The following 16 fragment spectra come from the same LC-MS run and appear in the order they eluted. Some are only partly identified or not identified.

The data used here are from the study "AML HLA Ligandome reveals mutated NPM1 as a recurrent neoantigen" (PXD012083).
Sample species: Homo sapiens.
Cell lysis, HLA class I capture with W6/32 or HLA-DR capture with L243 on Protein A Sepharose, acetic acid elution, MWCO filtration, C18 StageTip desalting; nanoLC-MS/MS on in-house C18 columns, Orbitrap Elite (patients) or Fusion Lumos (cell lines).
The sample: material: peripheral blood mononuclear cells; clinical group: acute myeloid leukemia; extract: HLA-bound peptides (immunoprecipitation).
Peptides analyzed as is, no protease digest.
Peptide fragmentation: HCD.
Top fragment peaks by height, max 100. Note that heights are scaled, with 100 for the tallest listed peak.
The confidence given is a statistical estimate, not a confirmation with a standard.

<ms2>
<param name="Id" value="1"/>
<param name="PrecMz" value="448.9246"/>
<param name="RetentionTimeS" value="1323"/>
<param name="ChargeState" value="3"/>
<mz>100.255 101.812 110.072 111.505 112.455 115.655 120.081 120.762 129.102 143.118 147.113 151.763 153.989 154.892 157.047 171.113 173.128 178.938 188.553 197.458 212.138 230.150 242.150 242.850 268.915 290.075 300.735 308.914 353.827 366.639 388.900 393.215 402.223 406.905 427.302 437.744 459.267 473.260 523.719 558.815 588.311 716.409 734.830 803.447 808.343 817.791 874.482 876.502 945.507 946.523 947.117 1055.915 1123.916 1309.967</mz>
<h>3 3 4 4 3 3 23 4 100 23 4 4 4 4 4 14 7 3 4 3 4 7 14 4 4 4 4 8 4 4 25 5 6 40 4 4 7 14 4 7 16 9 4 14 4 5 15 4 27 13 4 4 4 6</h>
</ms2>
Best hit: not identified

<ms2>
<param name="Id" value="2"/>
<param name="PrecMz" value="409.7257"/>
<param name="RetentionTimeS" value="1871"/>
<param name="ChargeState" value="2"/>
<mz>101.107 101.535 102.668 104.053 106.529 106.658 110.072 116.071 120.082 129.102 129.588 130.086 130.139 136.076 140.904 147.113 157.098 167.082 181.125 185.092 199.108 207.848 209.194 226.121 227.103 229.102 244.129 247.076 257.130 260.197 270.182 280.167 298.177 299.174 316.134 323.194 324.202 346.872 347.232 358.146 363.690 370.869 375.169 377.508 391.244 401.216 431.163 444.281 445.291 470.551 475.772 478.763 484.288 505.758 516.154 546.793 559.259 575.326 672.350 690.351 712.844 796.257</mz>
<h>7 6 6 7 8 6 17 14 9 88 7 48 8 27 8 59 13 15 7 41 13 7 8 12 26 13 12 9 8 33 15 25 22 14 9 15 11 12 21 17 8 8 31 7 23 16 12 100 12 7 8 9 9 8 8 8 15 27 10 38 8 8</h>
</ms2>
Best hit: no confident match

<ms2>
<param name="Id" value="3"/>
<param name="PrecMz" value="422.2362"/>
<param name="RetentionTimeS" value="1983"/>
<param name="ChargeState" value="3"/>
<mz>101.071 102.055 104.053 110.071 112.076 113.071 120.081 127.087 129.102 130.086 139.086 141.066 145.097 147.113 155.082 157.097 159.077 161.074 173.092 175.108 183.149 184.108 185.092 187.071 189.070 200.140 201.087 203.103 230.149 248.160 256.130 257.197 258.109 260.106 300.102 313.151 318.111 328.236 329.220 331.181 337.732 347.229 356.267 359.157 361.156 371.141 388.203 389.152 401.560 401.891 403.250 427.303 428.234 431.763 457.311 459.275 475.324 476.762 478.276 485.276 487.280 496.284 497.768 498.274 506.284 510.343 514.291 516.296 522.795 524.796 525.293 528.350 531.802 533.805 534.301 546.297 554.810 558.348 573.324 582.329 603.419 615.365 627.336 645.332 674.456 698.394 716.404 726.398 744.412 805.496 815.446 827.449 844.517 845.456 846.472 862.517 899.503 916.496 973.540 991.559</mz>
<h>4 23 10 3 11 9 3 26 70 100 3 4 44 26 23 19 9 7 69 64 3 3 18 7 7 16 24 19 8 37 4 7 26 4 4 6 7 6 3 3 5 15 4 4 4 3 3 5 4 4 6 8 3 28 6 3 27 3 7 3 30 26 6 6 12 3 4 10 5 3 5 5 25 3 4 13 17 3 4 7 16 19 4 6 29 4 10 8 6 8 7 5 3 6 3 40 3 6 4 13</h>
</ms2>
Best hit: TTAEGMAKKVTK
Conf.: almost certain
Lower-ranked matches: none
Elemental formula: C53H97N15O18S | Theoretical neutral mass: 1263.6857 Da | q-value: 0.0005
Peak labels:
imm. E 102.055
imm. M 104.053
y1-H2O 129.102
y1-NH3 130.086
int TA-CO 145.097
y1 147.113
int TA-H2O 155.082
int EG-CO 159.077
int GM-CO 161.074
int TA 173.092
a2 175.108
b2-H2O 185.092
int EG 187.071
int GM 189.070
int AK 200.140
int AE 201.087
b2 203.103
y2-H2O 230.149
y2 248.160
b3-H2O 256.130
int KK 257.197
int AEG 258.109
int GMA 260.106
int EGM-H2O 300.102
int EGM 318.111
int AKK 328.236
y3-H2O 329.220
int MAK 331.181
y6++ 337.732
y3 347.229
int KKV 356.267
int TAEG 359.157
int GMAK 388.203
int AEGM 389.152
y7++ 403.250
int AKKV 427.303
y8++ 431.763
y4-H2O 457.311
int MAKK 459.275
y4 475.324
y9-H2O++ 487.280
y9++ 496.284
y10-H2O++ 522.795
y10++ 531.802
y11-H2O++ 573.324
y11++ 582.329
y5 603.419
y6 674.456
y7 805.496
y8 862.517
y9-H2O 973.540
y9 991.559

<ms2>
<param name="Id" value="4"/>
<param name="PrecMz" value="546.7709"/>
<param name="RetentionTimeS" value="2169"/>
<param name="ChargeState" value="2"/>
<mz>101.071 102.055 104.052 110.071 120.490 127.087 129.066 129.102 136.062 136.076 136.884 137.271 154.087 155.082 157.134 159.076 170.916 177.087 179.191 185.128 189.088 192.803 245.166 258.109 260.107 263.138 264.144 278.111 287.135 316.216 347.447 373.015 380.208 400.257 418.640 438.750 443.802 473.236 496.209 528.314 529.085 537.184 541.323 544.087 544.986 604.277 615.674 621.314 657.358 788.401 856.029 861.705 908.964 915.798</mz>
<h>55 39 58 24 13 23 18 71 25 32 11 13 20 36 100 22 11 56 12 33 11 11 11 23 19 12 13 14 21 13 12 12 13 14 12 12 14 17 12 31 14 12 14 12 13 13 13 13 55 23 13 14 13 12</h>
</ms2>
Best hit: ALSKQEMQSA
Conf.: highly likely
Lower-ranked matches: none
Elemental formula: C44H77N13O17S | Theoretical neutral mass: 1091.5281 Da | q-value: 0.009
Peak labels:
imm. Q 101.071
imm. E 102.055
imm. M 104.052
a2 157.134
y2-H2O 159.076
y2 177.087
b2 185.128
y3-H2O 287.135
b4 400.257
int SKQE 473.236
b5 528.314
b6 657.358
b7 788.401

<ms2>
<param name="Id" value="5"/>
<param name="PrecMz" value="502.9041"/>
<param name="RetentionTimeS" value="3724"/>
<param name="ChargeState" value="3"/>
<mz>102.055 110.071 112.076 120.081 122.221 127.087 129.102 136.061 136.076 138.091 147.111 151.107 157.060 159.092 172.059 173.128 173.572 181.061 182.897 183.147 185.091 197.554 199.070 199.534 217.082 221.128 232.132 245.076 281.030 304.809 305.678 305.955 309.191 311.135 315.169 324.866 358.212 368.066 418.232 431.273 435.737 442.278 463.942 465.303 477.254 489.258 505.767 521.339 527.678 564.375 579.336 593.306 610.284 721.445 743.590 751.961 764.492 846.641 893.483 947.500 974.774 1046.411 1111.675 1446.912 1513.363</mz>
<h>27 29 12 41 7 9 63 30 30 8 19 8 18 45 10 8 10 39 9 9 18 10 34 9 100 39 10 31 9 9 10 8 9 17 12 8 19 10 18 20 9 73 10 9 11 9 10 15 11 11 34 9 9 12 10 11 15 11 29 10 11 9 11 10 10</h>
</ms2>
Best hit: unknown

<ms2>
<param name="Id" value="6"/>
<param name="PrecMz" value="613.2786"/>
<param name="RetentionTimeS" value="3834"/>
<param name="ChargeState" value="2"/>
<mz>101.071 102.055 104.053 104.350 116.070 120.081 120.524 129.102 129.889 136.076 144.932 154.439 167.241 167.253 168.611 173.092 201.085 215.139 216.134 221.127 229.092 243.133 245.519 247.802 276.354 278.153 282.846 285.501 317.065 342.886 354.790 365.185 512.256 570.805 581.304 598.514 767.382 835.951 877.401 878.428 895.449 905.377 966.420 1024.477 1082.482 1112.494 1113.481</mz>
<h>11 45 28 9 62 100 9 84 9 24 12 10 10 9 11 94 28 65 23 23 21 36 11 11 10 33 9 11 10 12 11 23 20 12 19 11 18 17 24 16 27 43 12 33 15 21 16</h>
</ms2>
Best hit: not identified

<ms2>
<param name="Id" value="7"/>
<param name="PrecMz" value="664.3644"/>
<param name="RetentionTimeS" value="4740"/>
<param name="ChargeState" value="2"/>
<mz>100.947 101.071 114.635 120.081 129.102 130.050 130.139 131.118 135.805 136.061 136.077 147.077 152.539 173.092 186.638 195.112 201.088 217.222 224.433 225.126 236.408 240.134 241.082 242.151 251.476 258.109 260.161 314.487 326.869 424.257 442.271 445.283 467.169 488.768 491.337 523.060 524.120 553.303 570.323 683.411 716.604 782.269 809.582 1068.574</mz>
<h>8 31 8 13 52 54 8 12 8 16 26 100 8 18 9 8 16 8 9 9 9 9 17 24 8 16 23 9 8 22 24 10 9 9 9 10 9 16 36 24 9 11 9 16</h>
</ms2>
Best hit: AEKLQLQEQLQ
Conf.: almost certain
Lower-ranked matches: none
Elemental formula: C57H98N16O20 | Theoretical neutral mass: 1326.7143 Da | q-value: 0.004
Peak labels:
imm. Q 101.071
y1-NH3 130.050
y1 147.077
a2 173.092
b2 201.088
y2-H2O 242.151
int QE 258.109
y2 260.161
b4-H2O 424.257
b4 442.271
b5-NH3 553.303
b5 570.323
b6 683.411
b9 1068.574

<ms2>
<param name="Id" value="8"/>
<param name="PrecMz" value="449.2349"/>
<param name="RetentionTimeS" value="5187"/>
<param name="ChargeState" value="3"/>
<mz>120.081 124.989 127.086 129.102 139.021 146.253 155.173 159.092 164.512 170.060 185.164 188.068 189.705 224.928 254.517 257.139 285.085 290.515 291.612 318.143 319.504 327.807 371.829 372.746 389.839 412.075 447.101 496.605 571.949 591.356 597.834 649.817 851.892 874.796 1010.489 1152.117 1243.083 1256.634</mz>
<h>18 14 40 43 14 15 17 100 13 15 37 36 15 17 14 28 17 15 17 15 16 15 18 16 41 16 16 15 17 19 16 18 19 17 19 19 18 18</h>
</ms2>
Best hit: no reliable match

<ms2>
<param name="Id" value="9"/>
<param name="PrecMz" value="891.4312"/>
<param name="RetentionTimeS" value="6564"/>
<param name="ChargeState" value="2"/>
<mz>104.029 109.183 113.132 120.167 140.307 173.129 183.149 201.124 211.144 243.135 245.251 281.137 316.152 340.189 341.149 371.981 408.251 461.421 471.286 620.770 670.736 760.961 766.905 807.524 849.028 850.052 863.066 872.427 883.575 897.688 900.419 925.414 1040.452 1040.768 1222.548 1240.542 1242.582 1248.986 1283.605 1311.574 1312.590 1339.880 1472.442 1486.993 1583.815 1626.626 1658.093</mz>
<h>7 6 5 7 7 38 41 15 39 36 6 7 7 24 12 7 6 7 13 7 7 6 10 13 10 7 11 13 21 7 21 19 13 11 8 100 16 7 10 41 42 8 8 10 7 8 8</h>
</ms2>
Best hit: SLDSPDREPGADAPLEL
Conf.: highly likely
Lower-ranked matches: none
Elemental formula: C75H120N20O30 | Theoretical neutral mass: 1780.8479 Da | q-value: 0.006
Peak labels:
a2 173.129
b2 201.124
y2-H2O 243.135
b3 316.152
int PLE 340.189
int PGAD 341.149
y4 471.286
b12++ 620.770
b8 900.419
b12-H2O 1222.548
b12 1240.542
b13 1311.574

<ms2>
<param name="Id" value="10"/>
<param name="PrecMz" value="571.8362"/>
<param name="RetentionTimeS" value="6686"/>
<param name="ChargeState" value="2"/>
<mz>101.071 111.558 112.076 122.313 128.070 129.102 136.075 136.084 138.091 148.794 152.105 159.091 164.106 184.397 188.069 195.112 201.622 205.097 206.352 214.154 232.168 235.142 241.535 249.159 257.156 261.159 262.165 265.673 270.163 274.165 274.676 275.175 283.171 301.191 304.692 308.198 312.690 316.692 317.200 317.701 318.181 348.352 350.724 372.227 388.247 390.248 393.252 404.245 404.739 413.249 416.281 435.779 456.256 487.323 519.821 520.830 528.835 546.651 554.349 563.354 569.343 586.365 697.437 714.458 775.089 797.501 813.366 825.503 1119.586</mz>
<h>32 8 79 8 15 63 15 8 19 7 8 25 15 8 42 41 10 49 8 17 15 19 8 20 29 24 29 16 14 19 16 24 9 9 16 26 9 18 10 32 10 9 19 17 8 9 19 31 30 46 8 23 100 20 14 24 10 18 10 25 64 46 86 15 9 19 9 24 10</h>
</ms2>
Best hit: unidentified

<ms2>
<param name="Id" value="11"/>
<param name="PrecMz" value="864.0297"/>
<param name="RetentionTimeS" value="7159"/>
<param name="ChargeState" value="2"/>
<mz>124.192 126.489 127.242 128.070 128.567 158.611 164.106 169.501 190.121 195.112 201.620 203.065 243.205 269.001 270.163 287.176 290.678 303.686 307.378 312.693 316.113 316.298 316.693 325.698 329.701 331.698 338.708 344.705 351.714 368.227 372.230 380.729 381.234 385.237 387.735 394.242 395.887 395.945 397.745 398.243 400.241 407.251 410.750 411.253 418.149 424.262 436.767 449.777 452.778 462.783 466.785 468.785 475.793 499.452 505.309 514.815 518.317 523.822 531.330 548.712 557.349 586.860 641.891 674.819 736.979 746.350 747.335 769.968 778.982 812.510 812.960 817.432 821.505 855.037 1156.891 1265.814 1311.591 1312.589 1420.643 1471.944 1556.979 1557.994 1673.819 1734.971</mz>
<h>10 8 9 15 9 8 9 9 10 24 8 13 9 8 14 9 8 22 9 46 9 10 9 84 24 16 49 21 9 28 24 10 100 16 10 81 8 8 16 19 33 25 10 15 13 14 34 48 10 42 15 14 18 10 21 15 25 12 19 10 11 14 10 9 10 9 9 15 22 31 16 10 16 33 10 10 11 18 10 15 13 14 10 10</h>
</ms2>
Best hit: unassigned

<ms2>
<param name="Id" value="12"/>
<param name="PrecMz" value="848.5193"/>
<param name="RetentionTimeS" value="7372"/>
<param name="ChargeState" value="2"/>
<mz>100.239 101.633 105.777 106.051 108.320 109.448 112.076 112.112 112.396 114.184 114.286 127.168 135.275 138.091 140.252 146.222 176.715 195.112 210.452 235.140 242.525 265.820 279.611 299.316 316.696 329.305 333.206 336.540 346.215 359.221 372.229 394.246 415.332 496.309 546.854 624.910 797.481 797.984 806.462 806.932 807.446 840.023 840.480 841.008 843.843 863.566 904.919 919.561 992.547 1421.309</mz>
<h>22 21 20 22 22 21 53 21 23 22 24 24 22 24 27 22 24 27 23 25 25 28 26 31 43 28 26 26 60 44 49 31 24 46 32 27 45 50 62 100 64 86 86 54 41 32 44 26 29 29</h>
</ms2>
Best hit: no confident match

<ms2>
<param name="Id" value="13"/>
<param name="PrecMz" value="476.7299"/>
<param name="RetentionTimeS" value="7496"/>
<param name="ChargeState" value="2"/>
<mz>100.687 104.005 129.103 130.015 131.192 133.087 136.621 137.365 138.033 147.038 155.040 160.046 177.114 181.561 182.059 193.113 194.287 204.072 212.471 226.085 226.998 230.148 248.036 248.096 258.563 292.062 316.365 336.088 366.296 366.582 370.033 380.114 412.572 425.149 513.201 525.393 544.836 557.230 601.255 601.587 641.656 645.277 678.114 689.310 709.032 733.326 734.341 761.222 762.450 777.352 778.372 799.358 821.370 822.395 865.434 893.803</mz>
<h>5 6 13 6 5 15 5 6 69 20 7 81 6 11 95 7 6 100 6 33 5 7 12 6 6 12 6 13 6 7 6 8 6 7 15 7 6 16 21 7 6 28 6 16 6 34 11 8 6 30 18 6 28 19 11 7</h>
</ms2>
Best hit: no confident match

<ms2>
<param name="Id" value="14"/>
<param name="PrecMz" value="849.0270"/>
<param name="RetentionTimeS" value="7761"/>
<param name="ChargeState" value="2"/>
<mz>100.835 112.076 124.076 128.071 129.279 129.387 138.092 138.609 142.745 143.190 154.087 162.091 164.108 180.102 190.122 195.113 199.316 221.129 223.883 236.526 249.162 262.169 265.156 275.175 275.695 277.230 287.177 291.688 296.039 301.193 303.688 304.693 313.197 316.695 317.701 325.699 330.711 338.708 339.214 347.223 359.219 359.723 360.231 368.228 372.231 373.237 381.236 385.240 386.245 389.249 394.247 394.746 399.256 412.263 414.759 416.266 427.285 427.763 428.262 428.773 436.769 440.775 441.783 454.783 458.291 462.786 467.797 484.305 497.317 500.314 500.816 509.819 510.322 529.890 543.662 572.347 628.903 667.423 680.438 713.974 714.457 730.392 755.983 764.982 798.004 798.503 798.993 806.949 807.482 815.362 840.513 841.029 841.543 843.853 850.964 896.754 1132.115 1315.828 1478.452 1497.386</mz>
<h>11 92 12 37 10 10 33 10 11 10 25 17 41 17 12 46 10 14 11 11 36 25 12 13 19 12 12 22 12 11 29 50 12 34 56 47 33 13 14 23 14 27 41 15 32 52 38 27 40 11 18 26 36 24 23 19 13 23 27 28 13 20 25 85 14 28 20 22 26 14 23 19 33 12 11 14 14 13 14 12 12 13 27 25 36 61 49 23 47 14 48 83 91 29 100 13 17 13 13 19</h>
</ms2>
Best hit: not identified

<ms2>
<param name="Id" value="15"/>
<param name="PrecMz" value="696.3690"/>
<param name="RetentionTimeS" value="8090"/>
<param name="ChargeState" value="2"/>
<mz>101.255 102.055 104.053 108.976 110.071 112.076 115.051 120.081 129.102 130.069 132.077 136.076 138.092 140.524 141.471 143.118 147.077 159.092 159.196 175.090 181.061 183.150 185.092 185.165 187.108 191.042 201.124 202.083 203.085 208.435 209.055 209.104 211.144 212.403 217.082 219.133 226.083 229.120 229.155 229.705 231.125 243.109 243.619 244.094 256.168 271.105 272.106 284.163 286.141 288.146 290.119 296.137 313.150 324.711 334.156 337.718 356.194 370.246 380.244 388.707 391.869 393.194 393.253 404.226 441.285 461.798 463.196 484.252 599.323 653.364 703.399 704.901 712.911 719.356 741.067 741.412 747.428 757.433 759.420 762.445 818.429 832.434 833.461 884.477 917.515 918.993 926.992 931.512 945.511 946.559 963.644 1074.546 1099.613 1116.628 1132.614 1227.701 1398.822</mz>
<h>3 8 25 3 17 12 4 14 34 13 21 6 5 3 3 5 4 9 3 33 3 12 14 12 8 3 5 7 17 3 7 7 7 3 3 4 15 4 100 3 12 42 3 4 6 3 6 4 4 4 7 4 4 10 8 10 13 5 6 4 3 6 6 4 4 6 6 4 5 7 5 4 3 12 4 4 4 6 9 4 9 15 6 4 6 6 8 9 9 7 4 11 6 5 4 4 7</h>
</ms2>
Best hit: NQIGAKFWEVIS
Conf.: highly likely
Lower-ranked matches: none
Elemental formula: C65H98N16O18 | Theoretical neutral mass: 1390.7245 Da | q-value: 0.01
Peak labels:
imm. E 102.055
imm. F 120.081
imm. W 159.092
y2-H2O 201.124
y2 219.133
b2-NH3 226.083
b2 243.109
b3 356.194
b5 484.252
b7-H2O 741.412
b7 759.420
b8 945.511
b9 1074.546
y10-NH3 1132.614

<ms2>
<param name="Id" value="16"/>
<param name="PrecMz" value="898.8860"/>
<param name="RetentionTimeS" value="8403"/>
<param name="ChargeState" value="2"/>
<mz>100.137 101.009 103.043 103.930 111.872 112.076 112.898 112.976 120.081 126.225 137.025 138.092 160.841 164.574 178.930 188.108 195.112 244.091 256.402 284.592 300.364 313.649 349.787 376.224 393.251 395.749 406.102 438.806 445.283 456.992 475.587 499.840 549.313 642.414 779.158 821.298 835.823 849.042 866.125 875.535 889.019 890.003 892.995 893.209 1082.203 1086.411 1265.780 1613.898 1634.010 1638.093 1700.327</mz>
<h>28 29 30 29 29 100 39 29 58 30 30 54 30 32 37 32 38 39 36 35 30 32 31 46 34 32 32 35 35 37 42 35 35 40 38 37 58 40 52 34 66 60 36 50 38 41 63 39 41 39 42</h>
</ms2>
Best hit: unidentified